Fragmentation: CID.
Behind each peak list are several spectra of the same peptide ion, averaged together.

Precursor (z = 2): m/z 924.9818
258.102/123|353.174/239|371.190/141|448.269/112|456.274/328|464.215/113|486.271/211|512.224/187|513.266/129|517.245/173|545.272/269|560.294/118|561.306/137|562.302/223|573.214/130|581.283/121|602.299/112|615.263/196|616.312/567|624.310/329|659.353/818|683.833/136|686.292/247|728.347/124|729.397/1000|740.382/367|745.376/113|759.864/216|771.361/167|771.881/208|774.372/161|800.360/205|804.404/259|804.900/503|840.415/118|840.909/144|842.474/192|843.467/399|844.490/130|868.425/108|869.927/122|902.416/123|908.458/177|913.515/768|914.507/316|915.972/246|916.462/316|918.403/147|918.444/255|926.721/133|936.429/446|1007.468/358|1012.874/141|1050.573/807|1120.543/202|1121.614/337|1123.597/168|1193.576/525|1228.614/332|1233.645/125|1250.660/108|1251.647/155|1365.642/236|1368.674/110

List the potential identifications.
#1 LGAEIDEAHALLAQNQR - confident, 99%

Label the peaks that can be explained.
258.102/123 internal-GAE|353.174/239 b4-H2O|371.190/141 b4|448.269/112 n/a|456.274/328 n/a|464.215/113 n/a|486.271/211 n/a|512.224/187 n/a|513.266/129 n/a|517.245/173 n/a|545.272/269 y4|560.294/118 n/a|561.306/137 y10++|562.302/223 n/a|573.214/130 n/a|581.283/121 b6-H2O|602.299/112 n/a|615.263/196 n/a|616.312/567 y5|624.310/329 n/a|659.353/818 n/a|683.833/136 n/a|686.292/247 n/a|728.347/124 b7|729.397/1000 y6|740.382/367 n/a|745.376/113 n/a|759.864/216 n/a|771.361/167 n/a|771.881/208 n/a|774.372/161 n/a|800.360/205 n/a|804.404/259 y14++|804.900/503 n/a|840.415/118 n/a|840.909/144 n/a|842.474/192 y7|843.467/399 n/a|844.490/130 n/a|868.425/108 y16++|869.927/122 n/a|902.416/123 n/a|908.458/177 n/a|913.515/768 y8|914.507/316 y8 isotope|915.972/246 p-H2O++|916.462/316 p-NH3++|918.403/147 n/a|918.444/255 b9-H2O|926.721/133 n/a|936.429/446 b9|1007.468/358 b10|1012.874/141 n/a|1050.573/807 y9|1120.543/202 b11|1121.614/337 y10|1123.597/168 n/a|1193.576/525 n/a|1228.614/332 n/a|1233.645/125 b12|1250.660/108 y11|1251.647/155 y11 isotope|1365.642/236 y12|1368.674/110 n/a

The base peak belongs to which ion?
The annotation at m/z 729.397 is y6, which stands for the last 6 residues (LAQNQR), charge 1+.

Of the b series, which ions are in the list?
b4, b7, b9, b10, b11 and b12.

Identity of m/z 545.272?
At m/z 545.272: y4, corresponding to the last 4 residues (QNQR), charge 1+.